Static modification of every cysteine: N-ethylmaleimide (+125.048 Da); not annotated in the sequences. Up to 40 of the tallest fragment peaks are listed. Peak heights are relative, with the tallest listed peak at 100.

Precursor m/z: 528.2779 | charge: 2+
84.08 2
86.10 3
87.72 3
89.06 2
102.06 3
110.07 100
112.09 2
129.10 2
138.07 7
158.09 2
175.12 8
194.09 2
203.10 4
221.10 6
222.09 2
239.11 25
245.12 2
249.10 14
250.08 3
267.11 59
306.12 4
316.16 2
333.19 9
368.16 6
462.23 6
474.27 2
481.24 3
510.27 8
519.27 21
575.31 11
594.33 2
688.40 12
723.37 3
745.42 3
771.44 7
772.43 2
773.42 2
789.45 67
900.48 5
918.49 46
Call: HETLLEASR
Chance of being right: 99%
Competing matches: nothing close
Matched intensity: 89%; From protein: Vitellogenin-6 (vit-6, P18948); Residues: 1212-1220; Species: Caenorhabditis elegans; Specificity: one end was not made by the enzyme; Residues whose order the peaks leave open: A7-S8
Assignments: 175.12 y1, 333.19 y3, 462.23 y4, 575.31 y5, 688.40 y6, 789.45 y7, 918.49 y8, 267.11 b2, 368.16 b3, 481.24 b4, 594.33 b5, 723.37 b6, 158.09 y1-NH3, 245.12 y2-NH3, 316.16 y3-NH3, 771.44 y7-H2O, 900.48 y8-H2O, 249.10 b2-H2O, 239.11 a2, 519.27 prec-H2O^2+, 86.10 imm(L/I), 102.06 imm(E), 110.07 imm(H), 112.09 imm(R-NH3)

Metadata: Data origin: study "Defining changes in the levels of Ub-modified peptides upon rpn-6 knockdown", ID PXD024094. In terms of species, the sample is from Caenorhabditis elegans. Sample details: material: whole worms; genotype: wild type; time: day 5 of adulthood; extract: diGly (K-ε-GG) peptide enrichment; treatment: vector RNAi (control). The sample was digested using trypsin. Mass spectrometer: Q Exactive HF. Fragmentation method: HCD.